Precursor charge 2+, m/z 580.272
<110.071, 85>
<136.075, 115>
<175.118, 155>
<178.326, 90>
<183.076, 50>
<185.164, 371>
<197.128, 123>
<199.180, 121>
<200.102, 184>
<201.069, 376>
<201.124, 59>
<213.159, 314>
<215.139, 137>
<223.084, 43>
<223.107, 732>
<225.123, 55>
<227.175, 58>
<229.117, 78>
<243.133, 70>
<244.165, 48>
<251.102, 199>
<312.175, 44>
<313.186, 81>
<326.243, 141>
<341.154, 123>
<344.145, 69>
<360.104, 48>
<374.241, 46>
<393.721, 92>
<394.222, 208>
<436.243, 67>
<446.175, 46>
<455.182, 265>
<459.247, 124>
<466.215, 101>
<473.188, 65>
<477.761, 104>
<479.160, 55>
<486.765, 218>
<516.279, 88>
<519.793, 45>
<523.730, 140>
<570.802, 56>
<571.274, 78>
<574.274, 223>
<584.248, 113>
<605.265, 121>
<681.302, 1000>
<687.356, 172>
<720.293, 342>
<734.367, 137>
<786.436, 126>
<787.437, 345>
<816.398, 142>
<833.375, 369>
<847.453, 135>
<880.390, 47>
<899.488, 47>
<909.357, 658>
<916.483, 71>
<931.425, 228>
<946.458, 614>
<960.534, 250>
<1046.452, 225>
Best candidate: LDDELDFHR (prob. 99%)
Molecular formula: C50H74N14O18
Monoisotopic mass: 1158.5306 Da
Share of listed intensity explained: 18%
Cleavages seen: 8 of 8
Residues the ladder does not order: none
Assigned peaks: 175.118 (y1), 312.175 (y2), 459.247 (y3), 574.274 (y4), 687.356 (y5), 816.398 (y6), 931.425 (y7), 466.215 (y7(2+)), 1046.452 (y8), 523.730 (y8(2+)), 229.117 (b2), 344.145 (b3), 473.188 (b4), 201.124 (a2), 360.104 (int DDE), 110.071 (imm(H))

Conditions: Species in the dataset: Yarrowia lipolytica and Rhodotorula toruloides. Recorded for this sample: strain: IFO0880; material: cells; method: label-free data-dependent acquisition, Orbitrap Fusion Lumos. Proteins were cut into peptides with trypsin. The peptide ions were fragmented by HCD.